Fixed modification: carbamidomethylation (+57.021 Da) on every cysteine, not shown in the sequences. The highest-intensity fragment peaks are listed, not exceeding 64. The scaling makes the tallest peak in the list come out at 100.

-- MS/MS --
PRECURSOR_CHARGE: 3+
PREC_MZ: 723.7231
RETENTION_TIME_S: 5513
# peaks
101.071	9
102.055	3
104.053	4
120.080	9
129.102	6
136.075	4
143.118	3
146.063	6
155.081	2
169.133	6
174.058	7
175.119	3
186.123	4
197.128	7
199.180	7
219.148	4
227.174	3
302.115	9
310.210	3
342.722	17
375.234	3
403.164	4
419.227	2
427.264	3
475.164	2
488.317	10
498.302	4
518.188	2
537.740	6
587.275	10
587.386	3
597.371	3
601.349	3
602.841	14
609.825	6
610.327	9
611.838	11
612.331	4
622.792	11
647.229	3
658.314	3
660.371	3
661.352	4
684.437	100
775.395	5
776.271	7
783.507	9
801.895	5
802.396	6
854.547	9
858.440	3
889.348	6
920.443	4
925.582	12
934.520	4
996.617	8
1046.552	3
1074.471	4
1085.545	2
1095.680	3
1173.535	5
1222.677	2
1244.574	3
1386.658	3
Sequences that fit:
- (ac)-MQTDEEIGKVAAAVPVIISR, probability 99%
Theoretical neutral mass: 2168.1511 Da; Precursor error: -1.7 ppm; Matched intensity: 72%; Backbone bonds with an ion: 17 of 19; Source protein: Dr1-associated corepressor (DRAP1, Q14919); Residues: 21-40
Fragment ions:
101.07 imm(Q)
102.06 imm(E)
104.05 imm(M)
146.06 a1
169.13 int. VP-CO
174.06 b1
175.12 y1
186.12 int. GK
197.13 int. VP
199.18 int. II-CO
227.17 int. II
302.12 b2
310.21 int. PVI
342.72 y6²⁺
375.23 y3
403.16 b3
475.16 int. TDEE
488.32 y4
518.19 b4
537.74 b9²⁺
587.28 b10²⁺
587.39 y5
622.79 b11²⁺
647.23 b5
658.31 b12²⁺
684.44 y6
776.27 b6
783.51 y7
854.55 y8
889.35 b7
925.58 y9
934.52 y18²⁺
996.62 y10
1074.47 b9
1095.68 y11
1173.54 b10
1244.57 b11
1386.66 b13

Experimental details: The sample material stems from Homo sapiens. Sample details: extract: whole proteome; method: triplex SILAC (light/medium/heavy), basic reversed-phase fractionation, Q Exactive; silac mix: light lenalidomide 1 uM, medium lenalidomide 10 uM, heavy DMSO; fraction: 14. Fragmented using HCD.